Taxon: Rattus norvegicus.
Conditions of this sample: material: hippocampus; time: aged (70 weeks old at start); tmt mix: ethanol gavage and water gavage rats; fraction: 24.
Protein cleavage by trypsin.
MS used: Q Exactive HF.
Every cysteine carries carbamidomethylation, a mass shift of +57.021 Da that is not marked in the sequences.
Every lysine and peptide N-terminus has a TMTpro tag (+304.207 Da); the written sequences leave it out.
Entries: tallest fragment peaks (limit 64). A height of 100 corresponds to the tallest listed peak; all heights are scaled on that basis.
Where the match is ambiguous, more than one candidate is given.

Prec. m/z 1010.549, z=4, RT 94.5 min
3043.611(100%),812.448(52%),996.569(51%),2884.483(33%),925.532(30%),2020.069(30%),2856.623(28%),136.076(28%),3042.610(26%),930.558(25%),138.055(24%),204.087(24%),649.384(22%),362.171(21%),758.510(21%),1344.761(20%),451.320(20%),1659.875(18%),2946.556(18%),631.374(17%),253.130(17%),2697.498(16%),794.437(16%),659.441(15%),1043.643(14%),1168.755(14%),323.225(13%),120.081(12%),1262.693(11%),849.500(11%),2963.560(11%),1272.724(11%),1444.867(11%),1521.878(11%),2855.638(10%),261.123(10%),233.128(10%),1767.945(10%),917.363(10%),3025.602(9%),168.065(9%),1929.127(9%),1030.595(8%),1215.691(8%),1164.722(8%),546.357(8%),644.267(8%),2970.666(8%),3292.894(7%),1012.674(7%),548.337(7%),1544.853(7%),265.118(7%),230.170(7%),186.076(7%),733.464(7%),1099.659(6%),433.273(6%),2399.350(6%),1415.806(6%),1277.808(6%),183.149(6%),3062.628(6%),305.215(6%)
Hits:
1. GSVTYIAPPGNYDASDVVLELEFEGVKEK (highly likely)
Mods: only the fixed ones
Chemical formula: C165[13C]21H291N35[15N]6O57
Calculated mass: 4038.1659 Da
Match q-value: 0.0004
Precursor neutral mass: 4038.167 Da
Fragment annotation: 120.08 = imm(F) | 136.08 = imm(Y) | 265.12 = internal-TY | 305.22 = tag ion | 433.27 = y6 3+ | 451.32 = y1 | 548.34 = b3 | 631.37 = b4-H2O | 644.27 = internal-PPGNYD | 649.38 = b4 | 794.44 = b5-H2O | 812.45 = b5 | 925.53 = b6 | 996.57 = b7 | 1012.67 = y3 | 1168.76 = y5 | 1444.87 = y7 | 1929.13 = y11 | 2946.56 = y21 | 3025.60 = y22-H2O | 3043.61 = y22